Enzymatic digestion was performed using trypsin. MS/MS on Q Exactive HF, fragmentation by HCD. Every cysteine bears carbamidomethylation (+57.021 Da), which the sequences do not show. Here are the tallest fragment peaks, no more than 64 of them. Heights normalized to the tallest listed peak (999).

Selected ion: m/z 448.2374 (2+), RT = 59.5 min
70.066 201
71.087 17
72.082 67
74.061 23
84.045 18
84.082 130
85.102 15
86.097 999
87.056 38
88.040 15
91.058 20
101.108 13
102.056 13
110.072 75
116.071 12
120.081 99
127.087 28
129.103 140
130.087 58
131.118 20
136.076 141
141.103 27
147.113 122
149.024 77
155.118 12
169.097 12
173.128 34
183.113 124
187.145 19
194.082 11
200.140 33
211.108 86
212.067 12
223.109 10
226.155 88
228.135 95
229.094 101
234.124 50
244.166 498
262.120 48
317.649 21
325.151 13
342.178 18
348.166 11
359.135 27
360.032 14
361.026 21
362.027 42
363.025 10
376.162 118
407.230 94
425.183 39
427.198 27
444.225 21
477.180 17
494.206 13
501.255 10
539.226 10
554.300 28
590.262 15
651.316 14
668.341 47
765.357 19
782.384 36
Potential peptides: {"LNNFYPK": "99%"}
Mods: none; Error: +0.3 ppm; Matched intensity: 79%; Cleavages seen: 6 of 6; Order taken from the database: none
Peak labels: 70.07 is P immonium | 84.08 is K-NH3 immonium | 86.10 is L/I immonium | 87.06 is N immonium | 101.11 is K immonium | 120.08 is F immonium | 129.10 is y1-H2O | 130.09 is y1-NH3 | 136.08 is Y immonium | 147.11 is y1 | 200.14 is a2 | 211.11 is b2-NH3 | 226.16 is y2-H2O | 228.14 is b2 | 229.09 is internal-NN | 234.12 is internal-NF-CO | 244.17 is y2 | 262.12 is internal-NF | 325.15 is b3-NH3 | 342.18 is b3 | 376.16 is internal-NNF | 407.23 is y3 | 425.18 is internal-NFY | 539.23 is internal-NNFY | 554.30 is y4 | 651.32 is y5-NH3 | 668.34 is y5 | 765.36 is y6-NH3 | 782.38 is y6